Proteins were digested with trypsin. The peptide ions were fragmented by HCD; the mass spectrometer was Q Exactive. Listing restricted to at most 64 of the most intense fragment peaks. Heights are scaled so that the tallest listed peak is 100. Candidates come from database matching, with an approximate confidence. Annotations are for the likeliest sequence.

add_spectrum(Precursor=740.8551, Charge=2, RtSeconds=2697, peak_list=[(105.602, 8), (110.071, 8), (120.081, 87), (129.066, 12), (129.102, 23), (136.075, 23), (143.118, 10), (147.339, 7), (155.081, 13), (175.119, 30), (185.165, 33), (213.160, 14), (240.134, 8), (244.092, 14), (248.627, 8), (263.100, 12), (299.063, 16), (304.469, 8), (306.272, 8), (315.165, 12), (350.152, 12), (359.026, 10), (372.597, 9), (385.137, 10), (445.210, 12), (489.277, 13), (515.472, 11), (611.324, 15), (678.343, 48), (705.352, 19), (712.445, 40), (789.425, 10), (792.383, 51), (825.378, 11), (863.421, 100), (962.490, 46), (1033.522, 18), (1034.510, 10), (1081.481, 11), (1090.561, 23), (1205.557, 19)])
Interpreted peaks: 175.12 -> y1 +R, 489.28 -> y5, 705.35 -> y7 +SE, 792.38 -> y8 +S, 863.42 -> y9 +A, 962.49 -> y10 +V, 1033.52 -> y11 +A, 129.07 -> b2 +GA, 244.09 -> internal DGA, 263.10 -> internal FD, 315.17 -> internal ATAA, 120.08 -> imm. F
Leading candidate: GAFDGAVASSEATAAR
Posterior probability: 99%
Formula: C61H97N19O24
Theoretical neutral mass: 1479.6954 Da
Error: +0.2 ppm
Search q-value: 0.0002
Neutral mass: 1479.696 Da
Residues the ladder does not order: G1-A2, F3-G5, S10-E11, A12-A15